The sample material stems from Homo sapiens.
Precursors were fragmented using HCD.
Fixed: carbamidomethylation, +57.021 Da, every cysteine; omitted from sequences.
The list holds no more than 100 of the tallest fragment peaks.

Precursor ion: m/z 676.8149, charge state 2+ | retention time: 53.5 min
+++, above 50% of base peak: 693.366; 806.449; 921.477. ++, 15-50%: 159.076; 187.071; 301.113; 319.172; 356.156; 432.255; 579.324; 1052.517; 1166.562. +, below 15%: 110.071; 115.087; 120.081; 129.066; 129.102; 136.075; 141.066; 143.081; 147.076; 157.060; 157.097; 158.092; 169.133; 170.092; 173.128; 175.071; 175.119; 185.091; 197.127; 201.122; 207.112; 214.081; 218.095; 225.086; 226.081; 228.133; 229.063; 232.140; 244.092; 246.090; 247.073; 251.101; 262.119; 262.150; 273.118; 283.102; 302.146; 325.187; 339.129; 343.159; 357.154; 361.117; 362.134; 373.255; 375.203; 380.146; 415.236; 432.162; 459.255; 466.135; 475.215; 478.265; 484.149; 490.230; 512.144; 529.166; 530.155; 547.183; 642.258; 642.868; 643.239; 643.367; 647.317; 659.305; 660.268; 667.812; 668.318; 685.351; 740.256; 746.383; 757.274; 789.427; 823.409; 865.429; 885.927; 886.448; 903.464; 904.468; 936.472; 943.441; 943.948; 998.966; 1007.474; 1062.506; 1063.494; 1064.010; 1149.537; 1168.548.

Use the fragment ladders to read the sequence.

The precursor m/z of 676.8149 at charge 2+ translates to a neutral mass of 1351.615 Da.

With water plus a proton (19.018) as the starting point, the y ladder from the C-terminus reads:
y1 175.119: +156.101 = R
y2 262.150: +87.031 = S
y3 319.172: +57.022 = G
y4 432.255: +113.083 = L/I
y5 579.324: +147.069 = F
y6 693.366: +114.042 = N
y7 806.449: +113.083 = L/I
y8 921.477: +115.028 = D
y9 1052.517: +131.040 = M
y10 1166.562: +114.045 = N
Remainder from the last y ion to MH+: 186.06 = a gap consistent with W, or A + D, or E + G

We read the b series from the N-terminus, starting from a proton (1.007):
b(n) 187.071: +186.064 = a gap consistent with W, or A + D, or E + G
b(n) 301.113: +114.042 = N
b(n) 547.183: +246.070 = a gap consistent with D + M
b(n) 660.268: +113.085 = L/I

Partial sequence: <gap 186.064>NMDLNFLGSR. L = Leu or Ile.

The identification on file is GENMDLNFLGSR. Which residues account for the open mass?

The gap of 186.064 is GE, calculated 186.064.
Peptide mass: 1351.619 Da (calculated).

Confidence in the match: almost certain
Ions assigned:
- 921.48: y8
- 693.37: y6
- 806.45: y7
- 319.17: y3
- 301.11: b3
- 579.32: y5
- 432.26: y4
- 1052.52: y9
- 187.07: b2
- 1166.56: y10
- 159.08: a2
- 218.10: NM-CO internal
- 175.12: y1
- 246.09: NM internal
- 361.12: NMD internal
- 262.15: y2
- 120.08: imm. F
- 530.16: b5-NH3
- 1149.54: y10-NH3
- 244.09: EN internal
- 283.10: b3-H2O
- 529.17: b5-H2O
- 668.32: precursor-H2O++ isotope
- 273.12: a3
- 547.18: b5
- 226.08: EN-H2O internal
- 660.27: b6
- 643.24: b6-NH3
- 343.16: DLN internal
- 903.46: y8-H2O
- 789.43: y7-NH3
- 757.27: b7-NH3
- 667.81: precursor-H2O++
- 490.23: DLNF internal
- 228.13: LN internal
- 158.09: y1-NH3
- 642.26: b6-H2O
- 375.20: LNF internal
- 302.15: y3-NH3
- 262.12: NF internal
- 247.07: MD internal